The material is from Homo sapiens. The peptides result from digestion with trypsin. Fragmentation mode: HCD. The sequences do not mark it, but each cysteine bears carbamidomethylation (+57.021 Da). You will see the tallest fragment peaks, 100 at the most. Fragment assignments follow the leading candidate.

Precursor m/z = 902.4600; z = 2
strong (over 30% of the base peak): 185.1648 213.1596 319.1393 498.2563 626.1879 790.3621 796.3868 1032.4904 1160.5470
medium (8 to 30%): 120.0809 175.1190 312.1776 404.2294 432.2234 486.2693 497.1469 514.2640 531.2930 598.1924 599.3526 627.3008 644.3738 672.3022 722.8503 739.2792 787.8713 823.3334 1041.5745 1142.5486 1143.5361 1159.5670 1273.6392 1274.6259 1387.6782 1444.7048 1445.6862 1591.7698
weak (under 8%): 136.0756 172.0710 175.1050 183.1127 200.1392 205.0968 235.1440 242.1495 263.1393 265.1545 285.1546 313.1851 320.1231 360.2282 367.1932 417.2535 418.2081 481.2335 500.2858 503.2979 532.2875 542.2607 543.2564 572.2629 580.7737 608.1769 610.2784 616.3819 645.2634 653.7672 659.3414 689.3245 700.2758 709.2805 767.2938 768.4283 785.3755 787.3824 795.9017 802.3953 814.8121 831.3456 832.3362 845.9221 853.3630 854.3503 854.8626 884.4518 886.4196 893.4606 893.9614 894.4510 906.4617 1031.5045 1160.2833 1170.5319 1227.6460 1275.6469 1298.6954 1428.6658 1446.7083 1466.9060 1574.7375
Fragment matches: 175.1190 (y1+) | 312.1776 (y2+) | 498.2563 (y3+) | 627.3008 (y4+) | 790.3621 (y5+) | 1032.4904 (y7+) | 1160.5470 (y8+) | 580.7737 (y8++) | 1273.6392 (y9+) | 1387.6782 (y10+) | 1444.7048 (y11+) | 722.8503 (y11++) | 1591.7698 (y12+) | 796.3868 (y12++) | 845.9221 (y13++) | 213.1596 (b2+) | 360.2282 (b3+) | 417.2535 (b4+) | 531.2930 (b5+) | 644.3738 (b6+) | 481.2335 (y3-NH3+) | 610.2784 (y4-NH3+) | 886.4196 (y6-NH3+) | 1142.5486 (y8-H2O+) | 572.2629 (y8-NH3++) | 1574.7375 (y12-NH3+) | 787.3824 (y12-H2O++) | 787.8713 (y12-NH3++) | 514.2640 (b5-NH3+) | 884.4518 (b8-NH3+) | 185.1648 (a2+) | 503.2979 (a5+) | 616.3819 (a6+) | 893.4606 (parent-H2O++) | 172.0710 (int GN) | 205.0968 (int FG) | 242.1495 (int IQ) | 285.1546 (int GNI) | 319.1393 (int FGN) | 418.2081 (int VFGN) | 432.2234 (int FGNI) | 120.0809 (imm F) | 136.0756 (imm Y) | 893.9614 (parent-H2O++ 13C)
Match: IVFGNIQQ[Deamidated]IYEWHR [0.95]
Precursor mass error: -2.7 ppm
Explained intensity: 70%
Bonds covered: 12 of 13
Taxon: Homo sapiens
Neutral mass: 1802.905 Da
Stretches of unproven order: Q8-I9